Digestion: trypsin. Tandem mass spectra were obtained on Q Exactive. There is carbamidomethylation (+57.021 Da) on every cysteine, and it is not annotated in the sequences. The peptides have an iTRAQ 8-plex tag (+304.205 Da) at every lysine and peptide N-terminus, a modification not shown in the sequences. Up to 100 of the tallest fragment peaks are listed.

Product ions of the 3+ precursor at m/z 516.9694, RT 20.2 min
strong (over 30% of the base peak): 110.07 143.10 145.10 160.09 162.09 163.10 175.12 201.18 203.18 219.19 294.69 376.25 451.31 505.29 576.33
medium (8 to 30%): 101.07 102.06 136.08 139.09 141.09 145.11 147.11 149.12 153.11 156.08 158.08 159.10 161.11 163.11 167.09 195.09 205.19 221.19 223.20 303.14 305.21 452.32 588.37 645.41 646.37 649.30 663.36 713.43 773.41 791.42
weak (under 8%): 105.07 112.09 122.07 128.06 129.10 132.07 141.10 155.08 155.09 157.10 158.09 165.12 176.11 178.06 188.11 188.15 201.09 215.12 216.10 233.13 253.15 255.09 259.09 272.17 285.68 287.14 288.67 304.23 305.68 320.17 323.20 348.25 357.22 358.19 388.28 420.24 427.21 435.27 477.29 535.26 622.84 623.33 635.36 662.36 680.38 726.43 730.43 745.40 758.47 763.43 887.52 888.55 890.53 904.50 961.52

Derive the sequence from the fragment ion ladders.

The 3+ precursor at m/z 516.9694 corresponds to a neutral mass of 1547.886 Da.

y series, C-terminal end first, starting from the mass of water plus a proton (19.018):
y1 451.31: +432.29 = K(+304.21)
y2 588.37: +137.06 = H
y4 758.47: +170.10 = a gap that could be A + V, or G + L/I
Step from the last y ion to MH+: 790.42 = a stretch of undetermined residues

b-ion series, N-terminus onward, starting at 1.007 (a proton):
b1 376.25: +375.24 = A with the terminal +304.21
b2 505.29: +129.04 = E
b3 576.33: +71.04 = A
b4 663.36: +87.03 = S
b5 791.42: +128.06 = Q
b6 904.50: +113.08 = L/I
b7 961.52: +57.02 = G
Spacing between the final b ion and MH+ minus water: 569.36 = a gap that could be H + K(+304.21)

AEASQLGHK is the matched peptide, and its calculated mass is 1547.888 Da. Telling L from I takes more than these masses.

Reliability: 0.99
Ions assigned: y_1 (451.31), y_2 (588.37), y_2++ (294.69), y_3++ (323.20), y_4 (758.47), b_1 (376.25), b_2 (505.29), b_3 (576.33), b_4 (663.36), b_5 (791.42), b_6 (904.50), b_7 (961.52), b_5-H2O (773.41), a_1 (348.25), a_2 (477.29), a_4 (635.36), internal ASQ (287.14), imm. Q (101.07), imm. E (102.06), imm. H (110.07), intact tag (305.21)